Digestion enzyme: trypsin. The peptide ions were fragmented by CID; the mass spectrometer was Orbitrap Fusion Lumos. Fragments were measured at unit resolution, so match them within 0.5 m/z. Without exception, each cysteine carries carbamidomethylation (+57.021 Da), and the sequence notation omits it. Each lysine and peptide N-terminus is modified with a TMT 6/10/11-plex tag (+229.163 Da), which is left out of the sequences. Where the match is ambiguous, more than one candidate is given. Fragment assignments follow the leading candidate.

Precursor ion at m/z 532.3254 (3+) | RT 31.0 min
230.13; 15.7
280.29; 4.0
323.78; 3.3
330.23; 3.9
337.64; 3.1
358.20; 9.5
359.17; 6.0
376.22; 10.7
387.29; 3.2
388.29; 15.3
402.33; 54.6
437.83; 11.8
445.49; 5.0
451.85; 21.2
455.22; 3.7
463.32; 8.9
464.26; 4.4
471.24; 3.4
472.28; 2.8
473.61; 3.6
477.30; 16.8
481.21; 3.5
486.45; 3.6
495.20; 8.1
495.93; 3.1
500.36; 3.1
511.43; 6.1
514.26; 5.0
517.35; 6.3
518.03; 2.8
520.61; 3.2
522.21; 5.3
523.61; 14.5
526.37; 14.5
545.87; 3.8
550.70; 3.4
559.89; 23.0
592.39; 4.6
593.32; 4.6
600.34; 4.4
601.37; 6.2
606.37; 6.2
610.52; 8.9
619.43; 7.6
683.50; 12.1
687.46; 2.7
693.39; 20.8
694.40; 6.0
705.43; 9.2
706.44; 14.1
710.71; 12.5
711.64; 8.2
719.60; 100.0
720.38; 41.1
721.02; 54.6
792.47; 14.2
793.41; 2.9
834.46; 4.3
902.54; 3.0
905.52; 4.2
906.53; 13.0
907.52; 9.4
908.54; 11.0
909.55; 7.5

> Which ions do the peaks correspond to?
y(1)-H2O = 358.20 | y(1) = 376.22 | b(3)^2 = 402.33 | b(4)^2 = 451.85 | y(2) = 477.30 | b(5)^2 = 495.20 | precursor-H2O^3 = 526.37 | b(6)^2 = 559.89 | y(3) = 606.37 | b(7)^2 = 610.52 | y(4) = 693.39 | y(4) M+1 = 694.40 | y(5) = 792.47 | y(5) M+1 = 793.41 | b(4) = 902.54

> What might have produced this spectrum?
KSEVSETK (99%)

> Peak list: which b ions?
b3, b4, b5, b6 and b7.

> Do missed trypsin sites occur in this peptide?
The chain stayed uncut after K1, which makes 1.

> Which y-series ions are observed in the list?
y1, y2, y3, y4 and y5.